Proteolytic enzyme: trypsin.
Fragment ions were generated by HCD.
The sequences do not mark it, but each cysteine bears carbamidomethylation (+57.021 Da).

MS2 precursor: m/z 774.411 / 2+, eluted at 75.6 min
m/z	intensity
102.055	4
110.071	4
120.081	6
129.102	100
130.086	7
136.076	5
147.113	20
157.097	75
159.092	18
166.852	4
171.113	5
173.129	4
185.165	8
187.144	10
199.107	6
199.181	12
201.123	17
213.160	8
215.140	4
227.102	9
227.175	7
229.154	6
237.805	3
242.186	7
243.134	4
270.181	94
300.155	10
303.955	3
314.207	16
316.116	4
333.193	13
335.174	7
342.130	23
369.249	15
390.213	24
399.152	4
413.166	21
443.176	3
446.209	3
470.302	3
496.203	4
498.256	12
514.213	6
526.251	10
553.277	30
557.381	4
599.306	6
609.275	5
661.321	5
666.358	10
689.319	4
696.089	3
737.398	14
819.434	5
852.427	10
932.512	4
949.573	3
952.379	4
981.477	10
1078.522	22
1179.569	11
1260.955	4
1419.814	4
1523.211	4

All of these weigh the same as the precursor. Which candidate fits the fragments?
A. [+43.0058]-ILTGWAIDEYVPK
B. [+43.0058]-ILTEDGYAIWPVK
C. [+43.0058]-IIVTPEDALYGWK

Option C: [+43.0058]-IIVTPEDALYGWK. Count of matched b and y ions: 3 for A, 3 for B and 14 for C.

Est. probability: 99%
Fragment ions: a1 at 129.102 | b2 at 270.181 | b1 at 157.097 | y4 at 553.277 | y3 at 390.213 | PED internal at 342.130 | y9 at 1078.522 | PEDA internal at 413.166 | y1 at 147.113 | imm(W) at 159.092 | VT internal at 201.123 | IVT internal at 314.207 | b3 at 369.249 | y6 at 737.398 | y2 at 333.193 | y10 at 1179.569 | PEDAL internal at 526.251 | y5 at 666.358 | y7 at 852.427 | y8 at 981.477 | DAL internal at 300.155 | PE internal at 227.102 | IV-CO internal at 185.165 | IV internal at 213.160 | y1-NH3 at 130.086 | a2 at 242.186 | TP internal at 199.107 | TP-CO internal at 171.113 | imm(Y) at 136.076 | VT-CO internal at 173.129 | imm(E) at 102.055 | EDA internal at 316.116 | PEDALY internal at 689.319 | b4 at 470.302 | TPED internal at 443.176